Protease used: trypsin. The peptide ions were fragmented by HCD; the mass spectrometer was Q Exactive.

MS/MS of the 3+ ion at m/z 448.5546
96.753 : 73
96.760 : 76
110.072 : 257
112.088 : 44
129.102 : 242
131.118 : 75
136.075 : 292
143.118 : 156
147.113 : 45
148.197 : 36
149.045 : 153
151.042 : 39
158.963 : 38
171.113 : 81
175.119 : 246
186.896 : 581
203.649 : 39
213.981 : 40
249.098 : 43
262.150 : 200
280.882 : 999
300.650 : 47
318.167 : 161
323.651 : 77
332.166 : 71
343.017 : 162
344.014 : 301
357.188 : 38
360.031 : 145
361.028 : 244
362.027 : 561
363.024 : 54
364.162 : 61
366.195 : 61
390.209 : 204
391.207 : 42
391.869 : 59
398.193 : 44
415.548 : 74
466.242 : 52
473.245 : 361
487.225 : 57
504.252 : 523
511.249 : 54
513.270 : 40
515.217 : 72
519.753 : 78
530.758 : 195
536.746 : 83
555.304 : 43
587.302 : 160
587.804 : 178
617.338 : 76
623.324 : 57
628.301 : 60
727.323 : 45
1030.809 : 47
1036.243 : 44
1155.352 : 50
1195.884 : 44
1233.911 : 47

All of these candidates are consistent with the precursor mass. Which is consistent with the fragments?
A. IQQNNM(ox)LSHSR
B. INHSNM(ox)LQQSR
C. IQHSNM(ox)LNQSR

Answer: C
b and y ions matched to peaks: 2 for A, 3 for B and 8 for C.

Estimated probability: 0.99
Peak annotations: 110.072 = immonium H, 112.088 = immonium R-NH3, 175.119 = y1, 262.150 = y2, 364.162 = b6++, 390.209 = y3, 466.242 = b4, 487.225 = y4-NH3, 504.252 = y4, 617.338 = y5, 727.323 = b6